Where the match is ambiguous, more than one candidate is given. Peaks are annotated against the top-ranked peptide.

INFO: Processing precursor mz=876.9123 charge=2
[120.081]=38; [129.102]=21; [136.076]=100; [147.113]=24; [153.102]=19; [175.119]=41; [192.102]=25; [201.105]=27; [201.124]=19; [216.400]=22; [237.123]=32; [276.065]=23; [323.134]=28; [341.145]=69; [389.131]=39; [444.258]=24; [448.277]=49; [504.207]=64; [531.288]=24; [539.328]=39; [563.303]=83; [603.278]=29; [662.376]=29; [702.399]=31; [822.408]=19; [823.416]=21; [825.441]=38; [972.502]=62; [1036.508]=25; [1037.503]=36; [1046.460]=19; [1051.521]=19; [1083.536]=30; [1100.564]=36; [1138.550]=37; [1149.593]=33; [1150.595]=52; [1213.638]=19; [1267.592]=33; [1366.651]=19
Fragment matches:
147.113	y1
448.277	y4
563.303	y5
662.376	y6
825.441	y7
972.502	y8
1100.564	y9
1213.638	y10
129.102	y1-H2O
1083.536	y9-NH3
237.123	a2
120.081	imm F
136.076	imm Y
First choice: YTDC(cam)LQFYVN(deam)STLK [99%]
Mass error: +1.4 ppm | Explained intensity: 40% | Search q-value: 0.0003 | Protein: Reticulon-1 (RTN1, Q16799) | Location: 675-688 | Taxon: Homo sapiens

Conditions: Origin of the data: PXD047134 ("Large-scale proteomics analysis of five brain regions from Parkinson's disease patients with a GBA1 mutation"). The sample analysed here came from Homo sapiens. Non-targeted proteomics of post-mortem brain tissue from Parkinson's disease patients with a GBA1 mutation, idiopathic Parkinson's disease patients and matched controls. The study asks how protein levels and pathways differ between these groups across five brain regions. Recorded for this sample: material: brain tissue; clinical group: idiopathic Parkinson's disease. Protein digestion was performed with trypsin. The mass spectrometer used was Q Exactive HF, with HCD as the fragmentation method.